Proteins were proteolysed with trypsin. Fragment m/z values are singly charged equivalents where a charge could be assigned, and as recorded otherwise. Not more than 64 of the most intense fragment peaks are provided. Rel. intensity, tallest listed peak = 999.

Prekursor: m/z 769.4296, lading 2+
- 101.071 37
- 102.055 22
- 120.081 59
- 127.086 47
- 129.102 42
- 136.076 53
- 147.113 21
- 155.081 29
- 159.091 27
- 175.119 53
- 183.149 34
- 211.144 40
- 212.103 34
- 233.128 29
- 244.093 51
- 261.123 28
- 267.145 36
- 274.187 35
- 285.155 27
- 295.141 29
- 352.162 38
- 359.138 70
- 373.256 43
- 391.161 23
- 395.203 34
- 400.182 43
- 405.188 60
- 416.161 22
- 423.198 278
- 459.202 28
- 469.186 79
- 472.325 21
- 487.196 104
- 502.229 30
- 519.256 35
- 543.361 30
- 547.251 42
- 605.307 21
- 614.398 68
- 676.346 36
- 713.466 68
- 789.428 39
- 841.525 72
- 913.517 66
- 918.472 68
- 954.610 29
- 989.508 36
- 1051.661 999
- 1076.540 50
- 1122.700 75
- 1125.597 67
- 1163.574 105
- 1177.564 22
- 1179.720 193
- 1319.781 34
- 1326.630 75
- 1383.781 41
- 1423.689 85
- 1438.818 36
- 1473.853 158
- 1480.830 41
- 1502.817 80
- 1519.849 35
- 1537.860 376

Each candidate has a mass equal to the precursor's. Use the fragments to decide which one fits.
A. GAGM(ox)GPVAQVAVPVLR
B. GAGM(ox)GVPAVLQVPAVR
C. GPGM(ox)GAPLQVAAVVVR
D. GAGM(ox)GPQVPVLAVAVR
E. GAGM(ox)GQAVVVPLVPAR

The answer is C, GPGM(ox)GAPLQVAAVVVR. b and y ions matched in the spectrum: 4 for A, 3 for B, 19 for C, 5 for D and 2 for E.

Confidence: 0.99
Labelled peaks: 175.119 is y1 | 274.187 is y2 | 373.256 is y3 | 472.325 is y4 | 543.361 is y5 | 614.398 is y6 | 713.466 is y7 | 841.525 is y8 | 954.610 is y9 | 1051.661 is y10 | 1122.700 is y11 | 1179.720 is y12 | 1383.781 is y14 | 1480.830 is y15 | 155.081 is b2 | 212.103 is b3 | 359.138 is b4 | 416.161 is b5 | 487.196 is b6 | 1319.781 is y14-CH4SO | 295.141 is b4-CH4SO | 352.162 is b5-CH4SO | 423.198 is b6-CH4SO | 469.186 is b6-H2O | 127.086 is a2 | 459.202 is a6 | 1537.860 is precursor | 183.149 is internal PL-CO | 211.144 is internal PL | 101.071 is imm Q